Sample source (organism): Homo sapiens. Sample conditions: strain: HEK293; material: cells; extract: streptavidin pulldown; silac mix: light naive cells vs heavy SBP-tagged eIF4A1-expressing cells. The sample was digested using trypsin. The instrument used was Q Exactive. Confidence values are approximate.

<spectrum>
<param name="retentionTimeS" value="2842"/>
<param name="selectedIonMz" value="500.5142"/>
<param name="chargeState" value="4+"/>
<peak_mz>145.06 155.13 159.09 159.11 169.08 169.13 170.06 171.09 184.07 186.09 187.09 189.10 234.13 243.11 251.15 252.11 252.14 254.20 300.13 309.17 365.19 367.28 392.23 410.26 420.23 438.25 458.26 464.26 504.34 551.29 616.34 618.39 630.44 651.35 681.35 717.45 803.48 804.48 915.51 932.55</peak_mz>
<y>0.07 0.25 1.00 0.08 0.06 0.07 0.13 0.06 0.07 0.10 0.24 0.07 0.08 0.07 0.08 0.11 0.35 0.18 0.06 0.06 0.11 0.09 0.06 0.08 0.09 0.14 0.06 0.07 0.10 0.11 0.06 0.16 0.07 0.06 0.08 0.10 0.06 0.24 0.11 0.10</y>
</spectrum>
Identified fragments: int GS = 145.06 | y1+ = 155.13 | imm(W) = 159.09 | int GQ = 186.09 | b2-H2O+ = 234.13 | int GGQ = 243.11 | int HL = 251.15 | int NH = 252.11 | b2+ = 252.14 | y2+ = 254.20 | int GGGQ = 300.13 | int NHL = 365.19 | y3+ = 367.28 | b4-H2O+ = 420.23 | b4+ = 438.25 | y8-NH3++ = 458.26 | int VNHL = 464.26 | y4+ = 504.34 | y12++ = 616.34 | y5+ = 618.39 | y13-NH3++ = 651.35 | b6+ = 681.35 | y6+ = 717.45 | y7+ = 804.48 | y8-NH3+ = 915.51 | y8+ = 932.55
Proposed peptide: K[Label:13C(6)15N(2)]DSVWGSGGGQQSVNHLVK[Label:13C(6)15N(2)] (confident)
Molecular formula: C73[13C]12H135N23[15N]4O28
Calculated monoisotopic mass: 1998.0254 Da
Matched intensity: 76%
Backbone bonds with an ion: 12 of 18
Protein's organism: Homo sapiens
Observed mass: 1998.028 Da
Order not fixed by the main ion series: K1-D2, S3-V4, W5-G6, G8-Q11